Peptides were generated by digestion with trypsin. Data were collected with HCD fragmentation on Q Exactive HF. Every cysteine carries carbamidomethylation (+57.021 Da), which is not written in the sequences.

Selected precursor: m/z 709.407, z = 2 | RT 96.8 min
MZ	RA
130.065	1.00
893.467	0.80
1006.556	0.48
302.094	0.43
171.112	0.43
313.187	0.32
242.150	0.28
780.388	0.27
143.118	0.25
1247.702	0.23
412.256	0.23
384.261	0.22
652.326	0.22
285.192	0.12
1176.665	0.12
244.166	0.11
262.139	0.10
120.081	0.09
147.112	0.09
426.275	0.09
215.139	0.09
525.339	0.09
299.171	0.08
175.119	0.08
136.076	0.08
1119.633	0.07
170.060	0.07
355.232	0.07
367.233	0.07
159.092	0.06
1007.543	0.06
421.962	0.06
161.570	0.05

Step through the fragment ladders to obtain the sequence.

The precursor sits at m/z 709.407 with charge 2+, so the neutral mass is 1416.799 Da.

Starting from water plus a proton (19.018), the y series reads from the C-terminus:
y1 147.112: +128.094 = K
y2 262.139: +115.027 = D
y ion 652.326: +390.187 = a stretch of undetermined residues
y ion 780.388: +128.062 = Q
y ion 893.467: +113.079 = L/I
y ion 1006.556: +113.089 = L/I
y ion 1119.633: +113.077 = L/I
y ion 1176.665: +57.032 = G
y ion 1247.702: +71.037 = A
Step from the final y ion to the whole peptide (MH+): 170.10 = possibly A + V, or G + L/I

Stepping through the b ions from the N-terminus, beginning from a proton (1.007):
b2 171.112: +170.105 = possibly A + V, or G + L/I
b3 242.150: +71.038 = A
b4 299.171: +57.021 = G
b5 412.256: +113.085 = L/I
b6 525.339: +113.083 = L/I

Together the steps give [170.105 Da]AGLLLQ[390.187 Da]DK, with each open stretch written as its mass. Leu and Ile weigh the same, so both are written L.

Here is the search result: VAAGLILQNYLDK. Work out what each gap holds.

VA weighs 170.106, for the gap of 170.105.
NYL weighs 390.190, for the gap of 390.187.
Total: 1416.798 Da calculated, 1416.799 Da from the precursor.

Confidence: 99%
Ions assigned:
147.112: y_1
262.139: y_2
652.326: y_5
780.388: y_6
893.467: y_7
1006.556: y_8
1119.633: y_9
1176.665: y_10
1247.702: y_11
171.112: b_2
242.150: b_3
299.171: b_4
412.256: b_5
525.339: b_6
143.118: a_2
384.261: a_5
313.187: int. AAGL
355.232: int. ILQ
136.076: immonium Y